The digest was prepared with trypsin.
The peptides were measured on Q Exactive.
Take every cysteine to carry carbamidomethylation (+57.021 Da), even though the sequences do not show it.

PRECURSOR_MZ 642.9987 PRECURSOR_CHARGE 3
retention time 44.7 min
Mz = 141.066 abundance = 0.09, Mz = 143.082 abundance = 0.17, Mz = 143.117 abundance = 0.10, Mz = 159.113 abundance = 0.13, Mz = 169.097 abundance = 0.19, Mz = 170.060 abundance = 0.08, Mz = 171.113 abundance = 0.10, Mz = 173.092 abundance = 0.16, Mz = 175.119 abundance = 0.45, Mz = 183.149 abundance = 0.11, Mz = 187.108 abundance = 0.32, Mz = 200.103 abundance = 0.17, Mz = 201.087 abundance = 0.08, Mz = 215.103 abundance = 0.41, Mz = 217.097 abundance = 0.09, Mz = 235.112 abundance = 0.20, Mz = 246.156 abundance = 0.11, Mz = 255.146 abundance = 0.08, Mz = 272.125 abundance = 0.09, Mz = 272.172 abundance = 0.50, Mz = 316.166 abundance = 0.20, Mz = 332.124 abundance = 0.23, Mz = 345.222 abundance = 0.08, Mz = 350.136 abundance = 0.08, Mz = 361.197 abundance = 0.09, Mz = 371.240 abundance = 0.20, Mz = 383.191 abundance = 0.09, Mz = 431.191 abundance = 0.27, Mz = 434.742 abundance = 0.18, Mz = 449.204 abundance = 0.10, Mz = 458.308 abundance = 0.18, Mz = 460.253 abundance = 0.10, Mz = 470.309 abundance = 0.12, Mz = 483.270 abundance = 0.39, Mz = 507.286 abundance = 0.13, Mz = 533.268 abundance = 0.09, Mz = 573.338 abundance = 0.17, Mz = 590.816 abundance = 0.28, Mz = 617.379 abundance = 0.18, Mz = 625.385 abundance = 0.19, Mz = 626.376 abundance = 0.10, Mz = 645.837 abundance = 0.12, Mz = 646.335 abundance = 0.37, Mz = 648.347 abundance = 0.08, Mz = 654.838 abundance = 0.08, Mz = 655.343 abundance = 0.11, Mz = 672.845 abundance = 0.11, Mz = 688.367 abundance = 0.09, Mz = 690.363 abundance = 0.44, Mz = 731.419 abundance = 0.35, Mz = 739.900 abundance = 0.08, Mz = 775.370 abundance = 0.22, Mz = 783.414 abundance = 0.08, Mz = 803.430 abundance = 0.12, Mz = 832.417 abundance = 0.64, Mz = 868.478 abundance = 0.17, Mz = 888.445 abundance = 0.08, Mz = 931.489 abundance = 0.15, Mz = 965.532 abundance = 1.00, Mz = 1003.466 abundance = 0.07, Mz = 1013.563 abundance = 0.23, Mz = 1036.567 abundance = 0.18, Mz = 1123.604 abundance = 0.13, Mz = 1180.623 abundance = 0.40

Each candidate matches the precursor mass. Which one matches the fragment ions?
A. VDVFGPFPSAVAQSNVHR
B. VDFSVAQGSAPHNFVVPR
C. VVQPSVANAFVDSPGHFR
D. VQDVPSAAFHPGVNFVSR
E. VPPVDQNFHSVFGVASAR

B, that is, VDFSVAQGSAPHNFVVPR.

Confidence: high
Peak annotations:
143.117: internal VA-CO
169.097: internal AP
171.113: internal VA
175.119: y1
187.108: a2
200.103: internal AQ
215.103: b2
255.146: y2-NH3
272.172: y2
332.124: internal DFS-H2O
350.136: internal DFS
371.240: y3
431.191: b4-H2O
434.742: y7^2
449.204: b4
460.253: internal NFVV
470.309: y4
483.270: y8^2
590.816: y11^2
617.379: y5
645.837: y12-H2O^2
646.335: y12-NH3^2
654.838: y12^2
655.343: y12^2 iso1
690.363: y13^2
731.419: y6
739.900: y14^2
783.414: y15^2
868.478: y7
965.532: y8
1036.567: y9
1123.604: y10
1180.623: y11